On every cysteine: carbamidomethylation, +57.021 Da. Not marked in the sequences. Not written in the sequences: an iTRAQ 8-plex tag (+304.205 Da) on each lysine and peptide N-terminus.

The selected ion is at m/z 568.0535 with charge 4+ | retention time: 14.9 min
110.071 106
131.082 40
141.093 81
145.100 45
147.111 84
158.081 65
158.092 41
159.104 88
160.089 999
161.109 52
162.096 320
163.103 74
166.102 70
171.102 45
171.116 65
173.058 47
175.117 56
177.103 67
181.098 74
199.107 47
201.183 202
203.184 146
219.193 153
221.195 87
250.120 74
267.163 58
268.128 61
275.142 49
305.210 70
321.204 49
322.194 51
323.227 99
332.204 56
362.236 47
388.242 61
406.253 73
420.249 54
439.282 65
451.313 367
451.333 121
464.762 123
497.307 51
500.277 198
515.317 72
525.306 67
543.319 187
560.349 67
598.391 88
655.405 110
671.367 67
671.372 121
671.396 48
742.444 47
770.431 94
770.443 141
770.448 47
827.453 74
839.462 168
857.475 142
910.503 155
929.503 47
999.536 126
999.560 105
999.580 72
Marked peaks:
y1 +K: 451.313
y2 +F: 598.391
y3 +G: 655.405
y4 +D: 770.431
y5 +G: 827.453
b1 +T: 406.253
b2 +H: 543.319
b3 +Q: 671.372
b4 +V: 770.448
b5 +S: 857.475
b6++ +A: 464.762
b7 +A: 999.560
b7++: 500.277
b2-H2O: 525.306
b5-H2O: 839.462
b6-H2O: 910.503
a2: 515.317
a4: 742.444
imm(H): 110.071
cleaved tag: 305.210
Proposed sequence: THQVSAAPTSSAGDGFK (0.99)
Modified residues: only the fixed ones; Chemical formula: C84[13C]14H157N27[15N]2O32; Precursor error: -4.9 ppm; Share of listed intensity explained: 35%; Bond coverage: 12 of 16; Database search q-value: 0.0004; Source protein: Sterol carrier protein 2 (Scp2, P32020); Protein positions: 416-432; Measured neutral mass: 2268.185 Da

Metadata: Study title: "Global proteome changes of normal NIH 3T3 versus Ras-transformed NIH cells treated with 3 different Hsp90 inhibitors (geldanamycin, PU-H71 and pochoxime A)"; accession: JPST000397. The biological material was derived from Mus musculus. Sample details: material: cultured fibroblast cells; time: 24 h treatment; medium: DMEM with 10% fetal bovine serum; mixed in run: normal NIH-3T3 and Ras-transformed NIH-3T3 cells treated with vehicle (DMSO), geldanamycin, PU-H71 or pochoxime A. Peptides were generated by digestion with trypsin. The instrument used was TripleTOF 5600.